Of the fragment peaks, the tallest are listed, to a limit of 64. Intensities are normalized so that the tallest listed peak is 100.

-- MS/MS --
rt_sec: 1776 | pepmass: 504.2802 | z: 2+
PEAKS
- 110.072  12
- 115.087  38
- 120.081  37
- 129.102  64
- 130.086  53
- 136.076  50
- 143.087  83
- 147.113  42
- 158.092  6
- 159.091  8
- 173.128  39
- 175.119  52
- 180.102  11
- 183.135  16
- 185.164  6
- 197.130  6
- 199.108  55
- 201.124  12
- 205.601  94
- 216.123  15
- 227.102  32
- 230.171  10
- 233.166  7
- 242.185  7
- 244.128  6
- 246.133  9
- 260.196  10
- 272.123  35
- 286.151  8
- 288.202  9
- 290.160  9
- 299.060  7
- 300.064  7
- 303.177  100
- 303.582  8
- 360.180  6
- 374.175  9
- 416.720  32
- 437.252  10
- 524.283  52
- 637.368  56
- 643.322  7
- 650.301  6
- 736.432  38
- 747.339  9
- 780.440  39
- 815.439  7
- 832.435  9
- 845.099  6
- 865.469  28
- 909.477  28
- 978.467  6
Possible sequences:
1. AAEVLSYVR (0.99)
PTMs: none; Chemical formula: C45H74N12O14; Monoisotopic mass: 1006.5447 Da; Explained intensity: 29%; Cleavages seen: 6 of 8; Species: Pyrococcus furiosus; Measured neutral mass: 1006.546 Da; Order taken from the database: Y7-V8
Peak assignments: 637.368 = y5, 524.283 = y4, 175.119 = y1, 136.076 = imm(Y), 115.087 = a2, 736.432 = y6, 272.123 = b3, 865.469 = y7, 437.252 = y3, 815.439 = b8-H2O, 158.092 = y1-NH3, 244.128 = a3

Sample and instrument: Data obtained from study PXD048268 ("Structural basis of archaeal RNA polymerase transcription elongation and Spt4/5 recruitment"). Organism of origin: Pyrococcus furiosus. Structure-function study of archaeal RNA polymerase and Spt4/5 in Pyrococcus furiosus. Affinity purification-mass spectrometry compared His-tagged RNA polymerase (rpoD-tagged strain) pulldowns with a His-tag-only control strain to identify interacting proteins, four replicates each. The sample: material: His-tag affinity eluate from cell lysate; genotype: His-tagged rpoD (RNA polymerase subunit D); treatment: pulldown bait: His-tagged RNA polymerase; time: 12 hours growth; medium: half-strength SME with yeast extract, peptone, pyruvate; setting: 95 °C, anaerobic. The digesting enzyme was trypsin. Mass spectrometer: Q Exactive HF.